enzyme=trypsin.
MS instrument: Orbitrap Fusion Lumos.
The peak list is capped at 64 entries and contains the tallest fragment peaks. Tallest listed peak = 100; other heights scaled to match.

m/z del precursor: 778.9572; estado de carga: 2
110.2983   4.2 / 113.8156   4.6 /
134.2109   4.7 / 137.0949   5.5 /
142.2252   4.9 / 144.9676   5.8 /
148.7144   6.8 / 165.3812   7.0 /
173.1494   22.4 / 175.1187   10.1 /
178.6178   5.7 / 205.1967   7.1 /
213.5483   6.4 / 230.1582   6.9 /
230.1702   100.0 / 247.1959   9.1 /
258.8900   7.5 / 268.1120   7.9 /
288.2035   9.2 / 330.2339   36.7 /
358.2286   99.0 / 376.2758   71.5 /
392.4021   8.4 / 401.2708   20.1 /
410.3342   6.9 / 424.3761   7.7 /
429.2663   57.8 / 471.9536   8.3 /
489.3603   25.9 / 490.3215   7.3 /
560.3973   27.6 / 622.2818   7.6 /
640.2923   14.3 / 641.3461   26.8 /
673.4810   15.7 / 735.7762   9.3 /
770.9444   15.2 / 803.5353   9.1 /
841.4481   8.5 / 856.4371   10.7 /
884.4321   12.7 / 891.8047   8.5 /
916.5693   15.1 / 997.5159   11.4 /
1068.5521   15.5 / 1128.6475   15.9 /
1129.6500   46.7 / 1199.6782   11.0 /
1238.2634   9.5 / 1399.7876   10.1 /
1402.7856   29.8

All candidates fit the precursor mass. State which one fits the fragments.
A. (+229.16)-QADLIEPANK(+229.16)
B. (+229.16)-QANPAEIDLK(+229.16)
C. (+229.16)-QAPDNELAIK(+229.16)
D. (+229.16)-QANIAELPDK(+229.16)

Select C ((+229.16)-QAPDNELAIK(+229.16)). Matches among the b and y ions: 6 for A, 7 for B, 13 for C and 5 for D.

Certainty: almost certain
Ions assigned:
* 230.1702 = whole tag
* 358.2286 = b1
* 376.2758 = y1
* 429.2663 = b2
* 330.2339 = a1
* 560.3973 = y3
* 641.3461 = b4
* 489.3603 = y2
* 401.2708 = a2
* 1128.6475 = y8
* 673.4810 = y4
* 1068.5521 = b8
* 916.5693 = y6
* 640.2923 = PDNELA internal
* 884.4321 = b6
* 997.5159 = b7
* 1199.6782 = y9
* 856.4371 = a6